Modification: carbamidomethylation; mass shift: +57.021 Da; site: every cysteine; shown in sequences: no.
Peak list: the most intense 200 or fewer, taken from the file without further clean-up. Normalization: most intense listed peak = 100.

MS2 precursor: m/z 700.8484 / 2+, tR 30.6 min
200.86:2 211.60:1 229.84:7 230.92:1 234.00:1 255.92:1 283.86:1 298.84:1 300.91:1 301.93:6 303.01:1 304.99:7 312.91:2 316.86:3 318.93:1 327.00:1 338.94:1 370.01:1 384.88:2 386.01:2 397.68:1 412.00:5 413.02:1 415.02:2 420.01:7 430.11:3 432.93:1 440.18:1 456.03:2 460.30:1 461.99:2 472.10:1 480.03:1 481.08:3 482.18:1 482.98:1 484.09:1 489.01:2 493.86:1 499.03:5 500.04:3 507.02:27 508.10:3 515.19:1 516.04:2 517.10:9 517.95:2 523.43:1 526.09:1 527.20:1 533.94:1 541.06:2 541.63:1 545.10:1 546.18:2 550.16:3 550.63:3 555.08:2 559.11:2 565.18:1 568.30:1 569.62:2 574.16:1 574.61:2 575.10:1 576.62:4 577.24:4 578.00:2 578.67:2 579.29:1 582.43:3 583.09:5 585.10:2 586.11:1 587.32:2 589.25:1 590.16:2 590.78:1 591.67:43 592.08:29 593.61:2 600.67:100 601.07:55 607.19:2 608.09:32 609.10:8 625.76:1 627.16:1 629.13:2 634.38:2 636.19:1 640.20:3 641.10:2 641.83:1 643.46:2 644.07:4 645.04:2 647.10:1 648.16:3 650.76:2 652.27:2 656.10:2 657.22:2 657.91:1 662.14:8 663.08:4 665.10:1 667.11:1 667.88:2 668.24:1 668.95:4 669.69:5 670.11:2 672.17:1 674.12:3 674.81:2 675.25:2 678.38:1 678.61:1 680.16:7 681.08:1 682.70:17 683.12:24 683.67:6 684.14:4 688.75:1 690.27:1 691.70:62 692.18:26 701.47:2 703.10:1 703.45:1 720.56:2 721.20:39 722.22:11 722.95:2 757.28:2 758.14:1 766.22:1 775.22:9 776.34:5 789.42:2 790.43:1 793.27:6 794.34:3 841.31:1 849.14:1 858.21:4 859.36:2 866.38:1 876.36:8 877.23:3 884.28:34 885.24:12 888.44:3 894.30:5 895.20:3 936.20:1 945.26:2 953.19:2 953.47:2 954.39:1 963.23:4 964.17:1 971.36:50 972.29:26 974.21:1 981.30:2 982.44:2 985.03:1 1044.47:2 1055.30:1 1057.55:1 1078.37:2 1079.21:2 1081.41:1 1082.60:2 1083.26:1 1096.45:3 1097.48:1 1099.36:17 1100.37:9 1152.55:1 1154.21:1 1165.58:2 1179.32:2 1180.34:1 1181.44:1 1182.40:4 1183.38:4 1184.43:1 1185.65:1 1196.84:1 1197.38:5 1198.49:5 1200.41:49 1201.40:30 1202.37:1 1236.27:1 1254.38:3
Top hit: TVTQSYLTSDTGK
Reliability: 0.99
Modified residues: none; Molecular formula: C59H97N15O24; Mass error: -0.6 ppm; Intensity explained: 62%; Bonds covered: 11 of 12; Precursor neutral mass: 1399.682 Da
Identified fragments: y3 = 304.99 | y4 = 420.01 | y5 = 507.02 | y6 = 608.09 | y7 = 721.20 | y8 = 884.28 | y9 = 971.36 | y10 = 1099.36 | y10^2 = 550.16 | y11 = 1200.41 | y11^2 = 600.67 | b3 = 301.93 | b4 = 430.11 | b5 = 517.10 | b6 = 680.16 | b7 = 793.27 | b8 = 894.30 | b9 = 981.30 | b10 = 1096.45 | b11 = 1197.38 | b12 = 1254.38 | y11-H2O = 1182.40 | y11-NH3 = 1183.38 | y11-H2O^2 = 591.67 | b4-H2O = 412.00 | b5-H2O = 499.03 | b6-H2O = 662.14 | b7-H2O = 775.22 | b8-H2O = 876.36 | b11-H2O = 1179.32 | p-H2O^2 = 691.70 | y5 iso1 = 508.10 | b5 iso1 = 517.95 | y6 iso1 = 609.10 | b6 iso1 = 681.08 | y7 iso1 = 722.22 | b7 iso1 = 794.34 | y8 iso1 = 885.24 | b8 iso1 = 895.20 | y9 iso1 = 972.29 | b9 iso1 = 982.44 | b10 iso1 = 1097.48 | y10 iso1 = 1100.37 | b11-H2O iso1 = 1180.34 | y11-NH3 iso1 = 1184.43 | y11 iso1 = 1201.40

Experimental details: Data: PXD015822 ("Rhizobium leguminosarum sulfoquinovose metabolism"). Biological source: Rhizobium cf. leguminosarum. The sample: material: whole cell lysate; treatment: sulfoquinovose. The digestion used trypsin. Fragmentation: CID; instrument: LTQ Orbitrap Elite. The fragment scans are low resolution (about ±0.5 m/z).